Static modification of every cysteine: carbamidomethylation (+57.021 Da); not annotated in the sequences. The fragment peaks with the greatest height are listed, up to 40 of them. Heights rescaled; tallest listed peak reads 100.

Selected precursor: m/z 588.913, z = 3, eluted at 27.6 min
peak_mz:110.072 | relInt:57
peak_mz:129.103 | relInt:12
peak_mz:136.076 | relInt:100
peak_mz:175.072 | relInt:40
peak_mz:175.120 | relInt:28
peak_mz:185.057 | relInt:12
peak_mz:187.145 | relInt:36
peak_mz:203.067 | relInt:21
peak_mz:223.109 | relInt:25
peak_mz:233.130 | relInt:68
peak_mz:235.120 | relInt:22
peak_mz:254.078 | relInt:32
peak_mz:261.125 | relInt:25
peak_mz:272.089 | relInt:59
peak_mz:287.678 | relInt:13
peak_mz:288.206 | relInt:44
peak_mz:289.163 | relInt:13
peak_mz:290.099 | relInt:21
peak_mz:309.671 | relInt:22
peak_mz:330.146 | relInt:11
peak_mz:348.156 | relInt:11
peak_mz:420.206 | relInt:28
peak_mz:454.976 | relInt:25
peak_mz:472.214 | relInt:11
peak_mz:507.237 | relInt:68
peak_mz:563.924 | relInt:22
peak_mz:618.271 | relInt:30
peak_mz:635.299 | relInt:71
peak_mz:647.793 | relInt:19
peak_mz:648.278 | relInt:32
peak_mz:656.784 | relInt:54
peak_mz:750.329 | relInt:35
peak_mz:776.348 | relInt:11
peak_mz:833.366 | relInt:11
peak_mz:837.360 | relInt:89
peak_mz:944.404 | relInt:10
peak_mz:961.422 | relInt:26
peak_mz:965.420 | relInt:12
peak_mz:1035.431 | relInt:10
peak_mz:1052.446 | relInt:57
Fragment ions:
| m/z | ion |
|---|---|
| 136.08 | Imm-Y |
| 175.07 | a2 |
| 175.12 | y1 |
| 185.06 | b2-H2O |
| 203.07 | b2 |
| 233.13 | internal-YP-CO |
| 261.13 | internal-YP |
| 272.09 | b3-H2O |
| 289.16 | y2 |
| 290.10 | b3 |
| 330.15 | internal-SYP-H2O |
| 348.16 | internal-SYP |
| 420.21 | y3 |
| 507.24 | y4 |
| 618.27 | y5-NH3 |
| 635.30 | y5 |
| 647.79 | y11-H2O^2+ |
| 648.28 | y11-NH3^2+ |
| 656.78 | y11^2+ |
| 750.33 | y6 |
| 837.36 | y7 |
| 965.42 | y8 |
| 1035.43 | y9-NH3 |
| 1052.45 | y9 |
First choice: DSSYPYSQSDQSMNR (99%)
Calculated mass: 1763.7057 Da; Protein's organism: Homo sapiens; Measured neutral mass: 1763.717 Da; Order not shown by the fragments: D1-S2, P5-Y6

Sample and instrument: The specimen is from Homo sapiens. Protease used: trypsin. The data were collected using HCD fragmentation.